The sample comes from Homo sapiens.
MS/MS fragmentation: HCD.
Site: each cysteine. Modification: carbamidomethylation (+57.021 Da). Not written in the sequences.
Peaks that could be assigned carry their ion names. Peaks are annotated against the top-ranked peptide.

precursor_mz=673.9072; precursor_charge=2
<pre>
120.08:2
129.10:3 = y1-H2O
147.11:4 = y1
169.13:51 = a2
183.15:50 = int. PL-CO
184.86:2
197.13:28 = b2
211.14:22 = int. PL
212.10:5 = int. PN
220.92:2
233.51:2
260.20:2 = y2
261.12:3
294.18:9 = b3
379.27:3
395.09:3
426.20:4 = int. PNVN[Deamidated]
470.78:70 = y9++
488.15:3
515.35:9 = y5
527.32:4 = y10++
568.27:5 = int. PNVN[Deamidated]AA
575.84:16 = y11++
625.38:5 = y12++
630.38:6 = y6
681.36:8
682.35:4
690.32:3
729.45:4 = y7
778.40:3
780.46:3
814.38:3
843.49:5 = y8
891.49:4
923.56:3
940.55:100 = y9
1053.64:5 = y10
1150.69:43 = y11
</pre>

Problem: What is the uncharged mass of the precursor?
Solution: Take the m/z, subtract 1.00728, multiply what remains by 2, and you get 1345.800 Da.

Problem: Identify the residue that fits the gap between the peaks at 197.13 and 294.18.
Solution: For a gap of 97.05, the match is proline (P), with residue mass 97.05.

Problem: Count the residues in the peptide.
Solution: The peptide has 13 residues.

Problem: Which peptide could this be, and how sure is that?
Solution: PVPLPNVN[Deamidated]AAILK
Reliability: 0.99
Also possible: -